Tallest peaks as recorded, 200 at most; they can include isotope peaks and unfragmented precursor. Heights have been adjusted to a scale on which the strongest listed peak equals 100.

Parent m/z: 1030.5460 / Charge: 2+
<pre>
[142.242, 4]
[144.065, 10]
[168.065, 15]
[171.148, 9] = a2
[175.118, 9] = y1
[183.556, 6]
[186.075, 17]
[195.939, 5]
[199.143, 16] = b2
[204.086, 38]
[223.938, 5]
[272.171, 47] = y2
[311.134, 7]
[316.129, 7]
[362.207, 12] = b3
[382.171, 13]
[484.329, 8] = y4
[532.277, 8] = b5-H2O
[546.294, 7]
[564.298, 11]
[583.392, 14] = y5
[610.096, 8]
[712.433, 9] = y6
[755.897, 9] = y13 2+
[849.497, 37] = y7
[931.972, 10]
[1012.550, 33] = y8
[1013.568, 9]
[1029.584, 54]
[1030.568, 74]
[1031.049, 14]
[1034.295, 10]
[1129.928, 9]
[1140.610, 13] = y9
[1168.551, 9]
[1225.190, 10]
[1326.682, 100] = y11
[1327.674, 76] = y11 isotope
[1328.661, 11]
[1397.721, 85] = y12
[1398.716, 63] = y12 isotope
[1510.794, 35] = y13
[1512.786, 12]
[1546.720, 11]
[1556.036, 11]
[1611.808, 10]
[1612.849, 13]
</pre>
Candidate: VVYSTLAGEQYHEVLVPR (confidence 99%)
Chemical formula: C94H146N24O28 | Calculated mass: 2059.0738 Da | Precursor error: +1.8 ppm | Taxon: Homo sapiens | Measured neutral mass: 2059.077 Da | Order not shown by the fragments: S4-T5, G8-E9, L15-V16

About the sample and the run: Origin (species): Homo sapiens. Sample conditions: material: brain tissue, Brodmann area 39; extract: sarkosyl-insoluble fraction; clinical group: corticobasal degeneration. Digested with trypsin. Instrument used: Q Exactive HF. Fragmentation used: HCD.